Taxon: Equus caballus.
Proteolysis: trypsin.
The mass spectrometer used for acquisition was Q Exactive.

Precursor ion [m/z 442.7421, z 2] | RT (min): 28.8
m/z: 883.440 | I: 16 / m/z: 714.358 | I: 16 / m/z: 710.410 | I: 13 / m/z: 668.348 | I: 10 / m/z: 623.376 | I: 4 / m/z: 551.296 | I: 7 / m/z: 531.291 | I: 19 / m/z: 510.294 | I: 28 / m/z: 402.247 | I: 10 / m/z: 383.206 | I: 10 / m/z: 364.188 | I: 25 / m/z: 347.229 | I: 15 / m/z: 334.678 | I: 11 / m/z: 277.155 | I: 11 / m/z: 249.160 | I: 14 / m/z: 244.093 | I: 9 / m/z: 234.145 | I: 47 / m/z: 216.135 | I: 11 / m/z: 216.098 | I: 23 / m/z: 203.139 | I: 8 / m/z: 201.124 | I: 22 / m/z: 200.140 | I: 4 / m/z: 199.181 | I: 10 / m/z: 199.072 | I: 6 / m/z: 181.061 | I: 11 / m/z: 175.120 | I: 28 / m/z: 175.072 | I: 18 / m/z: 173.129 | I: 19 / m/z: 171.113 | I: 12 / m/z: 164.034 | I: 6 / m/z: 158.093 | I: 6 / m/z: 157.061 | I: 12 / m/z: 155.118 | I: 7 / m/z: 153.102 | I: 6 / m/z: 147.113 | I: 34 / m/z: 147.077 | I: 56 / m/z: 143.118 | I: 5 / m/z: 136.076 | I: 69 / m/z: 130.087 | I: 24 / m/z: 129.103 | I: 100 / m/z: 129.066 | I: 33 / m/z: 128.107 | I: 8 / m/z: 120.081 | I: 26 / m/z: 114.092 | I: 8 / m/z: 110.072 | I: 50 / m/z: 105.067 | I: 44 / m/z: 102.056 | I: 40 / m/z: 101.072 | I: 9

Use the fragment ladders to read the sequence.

The precursor appears at m/z 442.7421 with charge 2+; its neutral mass is 883.470 Da.

Reading from the C-terminal end, the y series starts at water plus a proton (19.018):
y1 147.113: +128.095 = K
y2 234.145: +87.032 = S
y3 347.229: +113.084 = L/I
y4 510.294: +163.065 = Y
y5 623.376: +113.082 = L/I
y6 710.410: +87.034 = S
Remaining mass between the last y ion and MH+: 174.07 = perhaps S + S

Result: <gap 174.07>SLYLSK, incomplete where a mass is shown. L stands for leucine or isoleucine, which have the same mass.

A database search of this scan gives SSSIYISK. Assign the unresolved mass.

The gap of 174.07 is SS, calculated 174.064.
Peptide mass: 883.465 Da (calculated).

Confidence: 99%
Peak labels:
* 147.11 = y1
* 234.15 = y2
* 347.23 = y3
* 510.29 = y4
* 623.38 = y5
* 710.41 = y6
* 175.07 = b2
* 129.10 = y1-H2O
* 130.09 = y1-NH3
* 216.14 = y2-H2O
* 157.06 = b2-H2O
* 244.09 = b3-H2O
* 147.08 = a2
* 364.19 = internal SIY
* 136.08 = Imm-Y